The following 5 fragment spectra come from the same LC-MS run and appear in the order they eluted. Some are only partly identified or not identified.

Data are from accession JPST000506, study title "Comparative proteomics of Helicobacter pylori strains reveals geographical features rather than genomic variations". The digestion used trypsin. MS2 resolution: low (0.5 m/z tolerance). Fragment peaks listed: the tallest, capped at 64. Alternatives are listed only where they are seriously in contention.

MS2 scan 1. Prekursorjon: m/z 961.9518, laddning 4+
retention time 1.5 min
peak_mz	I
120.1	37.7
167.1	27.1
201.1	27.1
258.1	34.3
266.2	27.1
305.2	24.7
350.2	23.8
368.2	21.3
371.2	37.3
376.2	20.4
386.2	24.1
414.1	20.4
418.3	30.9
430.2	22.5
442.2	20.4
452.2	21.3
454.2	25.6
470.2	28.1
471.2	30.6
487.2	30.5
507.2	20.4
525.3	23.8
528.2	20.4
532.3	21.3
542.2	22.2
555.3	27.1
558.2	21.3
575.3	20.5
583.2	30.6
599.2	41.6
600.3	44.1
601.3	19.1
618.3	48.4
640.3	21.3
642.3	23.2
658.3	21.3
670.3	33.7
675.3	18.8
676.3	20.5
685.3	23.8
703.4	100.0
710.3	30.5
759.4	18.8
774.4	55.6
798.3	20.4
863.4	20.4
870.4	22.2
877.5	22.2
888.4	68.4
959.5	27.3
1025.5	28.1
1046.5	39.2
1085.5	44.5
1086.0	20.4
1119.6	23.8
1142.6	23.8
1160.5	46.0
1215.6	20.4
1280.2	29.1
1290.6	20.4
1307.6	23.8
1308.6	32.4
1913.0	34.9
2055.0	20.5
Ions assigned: a10 (888.4); b6 (618.3); b6-H2O (600.3); imm F (120.1); y13 (1308.6); y4 (418.3); b5 (487.2); y25++ (1280.2); y32+++ (1025.5); b5-NH3 (470.2); y2-NH3 (201.1); y3 (305.2); b4 (386.2); y22++ (1142.6); b9++ (430.2); y26+++ (877.5); b4-H2O (368.2); b7-NH3 (658.3); b14 (1215.6); y21++ (1086.0); y13-H2O (1290.6); b7 (675.3)
Peptide: QASVTMGPSGNGGAAGAFLDAALAQH[Carbamidomethyl]VFNSANAGNDLSAK
Certainty: outside chance
Next best: QASVTMGPSGNGGAAGAFLD[Carbamidomethyl]AALAQHVFNSANAGNDLSAK (outside chance)

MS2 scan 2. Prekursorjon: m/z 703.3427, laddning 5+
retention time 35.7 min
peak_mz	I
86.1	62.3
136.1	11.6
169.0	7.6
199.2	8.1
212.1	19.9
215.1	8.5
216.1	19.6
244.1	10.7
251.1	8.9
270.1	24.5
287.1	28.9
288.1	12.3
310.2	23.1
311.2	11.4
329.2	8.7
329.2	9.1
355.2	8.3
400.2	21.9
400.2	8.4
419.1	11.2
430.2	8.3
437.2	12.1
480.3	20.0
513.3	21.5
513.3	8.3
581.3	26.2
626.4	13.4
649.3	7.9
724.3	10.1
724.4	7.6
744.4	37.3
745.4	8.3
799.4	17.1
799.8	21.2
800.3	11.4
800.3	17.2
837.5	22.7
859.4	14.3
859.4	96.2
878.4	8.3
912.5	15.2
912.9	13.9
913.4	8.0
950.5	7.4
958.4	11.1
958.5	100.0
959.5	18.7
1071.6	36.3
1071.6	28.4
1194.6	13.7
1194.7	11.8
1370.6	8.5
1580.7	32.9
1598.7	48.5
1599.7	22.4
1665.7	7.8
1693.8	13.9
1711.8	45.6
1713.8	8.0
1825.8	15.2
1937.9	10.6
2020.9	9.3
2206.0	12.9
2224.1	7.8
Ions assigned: y8 (958.5); y7 (859.4); imm L/I (86.1); y6 (744.4); y9 (1071.6); y5 (581.3); y2 (310.2); y4 (480.3); y3++ (212.1); a2 (216.1); y8 isotope (959.5); imm Y (136.1); b2 (244.1); y7++ (430.2); y6 isotope (745.4); a6 (649.3)
Peptide: [Carbamidomethyl]-EGMSQSNNPSKEELDLIITNALIVDYTGIYK
Certainty: outside chance
Next best: E[Carbamidomethyl]GMSQSNNPSKEELDLIITNALIVDYTGIYK (outside chance)

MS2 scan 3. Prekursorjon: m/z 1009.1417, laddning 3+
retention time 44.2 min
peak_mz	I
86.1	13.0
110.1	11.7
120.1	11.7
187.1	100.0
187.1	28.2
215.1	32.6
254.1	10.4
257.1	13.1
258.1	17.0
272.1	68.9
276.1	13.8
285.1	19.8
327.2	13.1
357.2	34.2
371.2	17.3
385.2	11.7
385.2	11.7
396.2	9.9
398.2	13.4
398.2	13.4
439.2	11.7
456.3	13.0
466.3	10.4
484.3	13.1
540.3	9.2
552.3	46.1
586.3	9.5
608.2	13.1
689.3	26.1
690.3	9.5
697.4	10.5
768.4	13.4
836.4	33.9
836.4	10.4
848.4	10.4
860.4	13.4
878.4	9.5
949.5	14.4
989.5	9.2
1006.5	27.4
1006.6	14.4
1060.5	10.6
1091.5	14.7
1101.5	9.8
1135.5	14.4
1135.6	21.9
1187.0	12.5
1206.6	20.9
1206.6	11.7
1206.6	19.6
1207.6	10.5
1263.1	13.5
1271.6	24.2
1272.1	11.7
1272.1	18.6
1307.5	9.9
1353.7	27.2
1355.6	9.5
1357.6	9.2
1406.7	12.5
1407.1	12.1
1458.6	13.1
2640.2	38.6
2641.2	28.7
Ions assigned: a2 (187.1); b3 (272.1); y4 (552.3); a4 (357.2); y6 (836.4); b2 (215.1); y8 (1006.5); y11 (1353.7); y5 (689.3); y22++ (1271.6); y9 (1135.6); y10 (1206.6); y2-H2O (258.1); b11 (1091.5); y7 (949.5); y2 (276.1); b5 (484.3); imm L/I (86.1); a5 (456.3); y25++ (1406.7); imm H (110.1); imm F (120.1); b4 (385.2); y3 (439.2); b3-H2O (254.1); b5-H2O (466.3); b9 (848.4); y5 isotope (690.3); b13 (1355.6); y8-NH3 (989.5)
Peptide: TIGLVGLGDQDTYSETFAEGIFHIYEK with a sodium ion in place of a proton (+21.982 Da); the site is not settled
Certainty: probable
Next best: none

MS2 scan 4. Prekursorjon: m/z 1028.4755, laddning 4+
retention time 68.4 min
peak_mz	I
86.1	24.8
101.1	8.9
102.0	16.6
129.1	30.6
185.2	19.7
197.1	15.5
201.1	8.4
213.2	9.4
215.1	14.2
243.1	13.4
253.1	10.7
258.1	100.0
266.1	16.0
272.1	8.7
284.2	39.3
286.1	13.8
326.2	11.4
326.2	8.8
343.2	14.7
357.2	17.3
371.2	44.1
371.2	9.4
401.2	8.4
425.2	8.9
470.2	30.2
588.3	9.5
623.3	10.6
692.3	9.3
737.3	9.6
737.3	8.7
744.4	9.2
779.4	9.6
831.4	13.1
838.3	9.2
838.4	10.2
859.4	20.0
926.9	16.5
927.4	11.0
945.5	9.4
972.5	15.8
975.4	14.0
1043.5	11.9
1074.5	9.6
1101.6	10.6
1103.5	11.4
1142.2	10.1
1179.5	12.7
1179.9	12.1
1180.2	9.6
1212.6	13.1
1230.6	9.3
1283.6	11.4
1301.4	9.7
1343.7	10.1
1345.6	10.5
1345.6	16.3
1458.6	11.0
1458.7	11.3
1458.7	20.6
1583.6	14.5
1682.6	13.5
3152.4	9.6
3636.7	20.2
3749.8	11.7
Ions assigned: b3 (258.1); b4 (371.2); y2 (284.2); b2 (129.1); b5 (470.2); imm L/I (86.1); y17++ (926.9); y2-H2O (266.1); a4 (343.2); y14 (1583.6); y8 (975.4); y15 (1682.6); y27+++ (1043.5); y5 (623.3); y7 (838.4); y6 (737.3); a2 (101.1)
Peptide: GAEIVLDGVEYM[Carbamidomethyl]VLELEDILGIVGSGSC[Carbamidomethyl]C[Carbamidomethyl]HTNSHDHK
Certainty: outside chance
Next best: GAEIVLDGVE[Carbamidomethyl]YMVLELEDILGIVGSGSC[Carbamidomethyl]C[Carbamidomethyl]HTNSHDHK (outside chance); GAEIVLD[Carbamidomethyl]GVEYMVLELEDILGIVGSGSC[Carbamidomethyl]C[Carbamidomethyl]HTNSHDHK (outside chance); GAEIVLDGVEYMVLE[Carbamidomethyl]LEDILGIVGSGSC[Carbamidomethyl]C[Carbamidomethyl]HTNSHDHK (outside chance)

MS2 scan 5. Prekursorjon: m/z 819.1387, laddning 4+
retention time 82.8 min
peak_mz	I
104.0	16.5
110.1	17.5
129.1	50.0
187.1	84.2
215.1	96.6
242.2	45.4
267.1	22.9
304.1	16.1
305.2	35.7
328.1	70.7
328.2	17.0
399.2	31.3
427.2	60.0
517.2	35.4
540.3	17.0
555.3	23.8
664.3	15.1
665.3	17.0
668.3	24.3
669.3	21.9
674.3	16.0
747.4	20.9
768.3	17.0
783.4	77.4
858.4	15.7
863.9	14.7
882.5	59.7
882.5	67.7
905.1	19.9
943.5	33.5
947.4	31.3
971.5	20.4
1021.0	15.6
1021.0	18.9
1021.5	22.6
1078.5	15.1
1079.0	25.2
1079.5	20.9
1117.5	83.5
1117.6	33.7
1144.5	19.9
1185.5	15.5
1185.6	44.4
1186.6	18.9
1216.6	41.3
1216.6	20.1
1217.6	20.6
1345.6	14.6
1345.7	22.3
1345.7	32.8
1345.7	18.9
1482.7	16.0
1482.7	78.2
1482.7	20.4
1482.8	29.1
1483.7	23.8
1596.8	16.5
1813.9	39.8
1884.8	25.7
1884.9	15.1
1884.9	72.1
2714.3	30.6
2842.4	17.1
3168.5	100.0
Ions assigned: b2 (215.1); a2 (187.1); b7 (783.4); b3 (328.1); b8 (882.5); y7++ (427.2); y1-H2O (129.1); b11 (1185.6); y3 (305.2); y5 (517.2); b6 (668.3); b11 isotope (1186.6); imm H (110.1); imm M (104.0); y6 (664.3)
Peptide: TLLKPDDVMDGVASMIHEVGIEAM[Carbamidomethyl]FPDGTK
Certainty: outside chance
Next best: TLLKPDDVMDGVASMIH[Carbamidomethyl]EVGIEAMFPDGTK (outside chance); TLLKPDDVMDGVASM[Carbamidomethyl]IHEVGIEAMFPDGTK (outside chance)